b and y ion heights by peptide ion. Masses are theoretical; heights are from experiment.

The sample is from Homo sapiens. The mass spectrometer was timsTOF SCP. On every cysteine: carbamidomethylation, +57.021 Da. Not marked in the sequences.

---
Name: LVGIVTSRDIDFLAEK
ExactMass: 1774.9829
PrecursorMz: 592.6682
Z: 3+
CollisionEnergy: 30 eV
mass_to_charge: [270.181,347.193,460.277,607.345,647.836,658.864,722.372,782.422,831.957,950.483]
rel_int: [80,74,58,90,53,15,39,100,74,30]
ion: ["b3","y3","y4","y5","y11^2+","b12^2+","y6","y14^2+","y15^2+","y8"]

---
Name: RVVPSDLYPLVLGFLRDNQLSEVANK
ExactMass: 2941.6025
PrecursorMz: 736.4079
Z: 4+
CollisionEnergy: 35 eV
mass_to_charge: [261.156,327.682,332.193,355.245,384.224,431.261,465.756,514.282,539.330,560.304,570.824,620.358,637.328,647.336,654.357,676.900,693.870,705.411,760.420,767.405,767.441,795.915,852.457,888.479,901.992,913.538,930.504,958.534,971.051,1002.521,1007.060,1027.557,1088.592,1092.102,1140.641,1239.710]
rel_int: [6,8,19,17,10,16,9,43,8,9,18,14,19,10,58,9,8,10,9,8,100,37,54,4,37,6,61,25,7,6,38,4,7,11,15,7]
ion: ["y2","b6^2+","y3","b3","b7^2+","y4","b8^2+","b9^2+","b5","y5","b10^2+","b11^2+","y11^2+","y6","b6","b12^2+","y12^2+","b13^2+","y7","y13^2+","b7","y14^2+","y15^2+","y8","y16^2+","b16^2+","b8","y17^2+","b17^2+","y9","y18^2+","b9","y19^2+","b19^2+","b10","b11"]

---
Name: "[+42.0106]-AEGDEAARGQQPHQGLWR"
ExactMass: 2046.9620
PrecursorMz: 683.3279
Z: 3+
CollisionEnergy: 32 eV
mass_to_charge: [300.119,415.146,447.241,531.304,659.362,752.898,759.340,817.419,842.364,874.932,893.474,899.385,903.443,967.964,1027.444]
rel_int: [37,71,100,53,46,51,48,32,31,65,34,11,56,34,33]
ion: ["b3","b4","y7^2+","y4","y5","y13^2+","b14^2+","y14^2+","b8","y15^2+","y7","b9","y16^2+","y17^2+","b10"]

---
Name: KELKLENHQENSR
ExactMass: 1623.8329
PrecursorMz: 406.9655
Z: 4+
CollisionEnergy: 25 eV
mass_to_charge: [371.229,505.237,507.223,563.765,627.813,633.295]
rel_int: [74,61,99,100,77,68]
ion: ["b3","y4","y8^2+","y9^2+","y10^2+","y5"]

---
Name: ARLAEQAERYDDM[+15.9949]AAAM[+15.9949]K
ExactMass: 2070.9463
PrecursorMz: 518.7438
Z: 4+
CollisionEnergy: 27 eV
mass_to_charge: [294.148,327.651,341.230,365.185,412.267,436.222,507.260,513.278,541.309,652.323,654.295,666.782,669.368,702.300,709.837,783.354,818.873]
rel_int: [77,100,62,54,60,50,65,51,75,53,52,6,47,35,50,61,70]
ion: ["y2","y6^2+","b3","y3","b4","y4","y5","b9^2+","b5","b11^2+","y6","y11^2+","b6","y12^2+","b12^2+","b13^2+","b14^2+"]

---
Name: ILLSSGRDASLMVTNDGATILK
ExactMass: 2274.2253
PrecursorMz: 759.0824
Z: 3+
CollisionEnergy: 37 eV
mass_to_charge: [340.259,373.281,416.232,466.756,474.329,500.775,557.317,602.387,622.837,717.414,722.895,831.457,932.505,968.494,1000.542,1025.036,1031.573,1113.626,1162.614]
rel_int: [47,45,46,100,70,49,68,54,52,58,44,32,20,51,25,80,46,29,21]
ion: ["b3","y3","y8^2+","y9^2+","y4","b10^2+","b11^2+","y6","b12^2+","y7","b14^2+","y8","y9","y19^2+","b10","y20^2+","y10","b11","y11"]

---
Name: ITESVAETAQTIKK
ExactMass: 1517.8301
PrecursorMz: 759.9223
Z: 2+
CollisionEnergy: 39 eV
mass_to_charge: [388.292,431.214,489.340,530.282,601.319,688.435,789.483,918.525,989.563,1030.505,1088.631,1175.663,1304.706]
rel_int: [100,86,47,85,55,42,79,58,95,50,76,33,18]
ion: ["y3","b4","y4","b5","b6","y6","y7","y8","y9","b10","y10","y11","y12"]

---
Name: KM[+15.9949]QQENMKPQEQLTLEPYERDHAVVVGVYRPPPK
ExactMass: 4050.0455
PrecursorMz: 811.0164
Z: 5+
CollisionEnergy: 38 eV
mass_to_charge: [341.218,404.196,438.271,517.742,532.255,594.372,757.436,856.504,865.914,913.525,1012.594,1034.476,1040.060]
rel_int: [100,70,53,38,74,38,69,37,65,76,39,52,44]
ion: ["y3","b3","y4","b8^2+","b4","y5","y6","y7","b14^2+","y8","y9","b8","y18^2+"]

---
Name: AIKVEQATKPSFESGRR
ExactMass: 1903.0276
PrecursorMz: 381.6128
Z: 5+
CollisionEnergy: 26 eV
mass_to_charge: [376.196,388.242,419.712,468.238,485.290,532.286,541.334,582.810,604.316,746.879,787.415,838.417]
rel_int: [100,24,39,98,13,22,48,44,44,41,18,24]
ion: ["y6^2+","y3","y7^2+","y8^2+","b9^2+","y9^2+","b5","y10^2+","y5","y13^2+","b15^2+","y7"]

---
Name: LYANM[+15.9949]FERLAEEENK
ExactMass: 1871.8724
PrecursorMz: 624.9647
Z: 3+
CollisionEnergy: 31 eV
mass_to_charge: [261.156,277.155,390.198,462.235,494.757,519.241,559.278,648.284,706.330,763.351,798.870,832.405,863.891,880.401]
rel_int: [51,72,61,24,58,38,71,68,43,66,100,5,57,42]
ion: ["y2","b2","y3","b4","y8^2+","y4","y9^2+","y5","y11^2+","y12^2+","y13^2+","y7","b14^2+","y14^2+"]

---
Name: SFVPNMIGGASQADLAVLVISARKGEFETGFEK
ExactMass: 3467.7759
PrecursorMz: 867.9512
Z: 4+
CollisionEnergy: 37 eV
mass_to_charge: [235.108,334.176,581.293,676.312,743.370,789.396,849.446,905.989,986.447,1047.583,1340.701]
rel_int: [69,88,53,67,72,64,79,99,50,66,100]
ion: ["b2","b3","y5","b6","y13^2+","b7","y15^2+","y16^2+","y8","y19^2+","y26^2+"]

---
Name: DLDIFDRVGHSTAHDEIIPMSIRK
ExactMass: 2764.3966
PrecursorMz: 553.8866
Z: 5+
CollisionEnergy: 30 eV
mass_to_charge: [229.118,344.145,366.215,422.757,457.229,503.330,584.791,634.370,669.864,731.423,782.879,844.507,1031.516,1564.750]
rel_int: [95,33,66,63,58,85,100,29,49,61,61,56,56,7]
ion: ["b2","b3","y6^2+","y7^2+","b4","y4","b10^2+","y5","y11^2+","y6","b14^2+","y7","b9","b14"]

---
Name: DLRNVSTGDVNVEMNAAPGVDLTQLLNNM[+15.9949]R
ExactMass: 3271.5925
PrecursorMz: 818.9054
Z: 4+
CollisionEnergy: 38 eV
mass_to_charge: [385.219,436.197,479.733,499.262,503.261,529.267,550.240,586.289,598.331,635.823,663.324,685.363,743.888,776.408,779.406,786.410,822.886,843.432,858.404,871.946,893.923,904.467,958.459,1005.515,1118.599,1171.570,1233.626]
rel_int: [44,36,61,37,50,38,100,57,20,40,32,30,38,72,47,26,4,27,53,80,41,42,42,47,28,35,14]
ion: ["b3","y3","b9^2+","b4","y8^2+","b10^2+","y4","b11^2+","b5","b12^2+","y5","b6","y13^2+","y6","y14^2+","b7","b15^2+","b8","b16^2+","y16^2+","b17^2+","y7","b9","y8","y9","b11","y10"]

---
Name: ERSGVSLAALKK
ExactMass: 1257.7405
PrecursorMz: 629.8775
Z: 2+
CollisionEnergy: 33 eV
mass_to_charge: [275.208,373.183,388.292,459.329,529.273,530.366,616.305,643.450,729.389,730.482,800.426,871.463,973.604,984.547,1112.642]
rel_int: [62,49,100,62,45,41,41,33,24,24,55,99,28,60,41]
ion: ["y2","b3","y3","y4","b5","y5","b6","y6","b7","y7","b8","b9","y10","b10","b11"]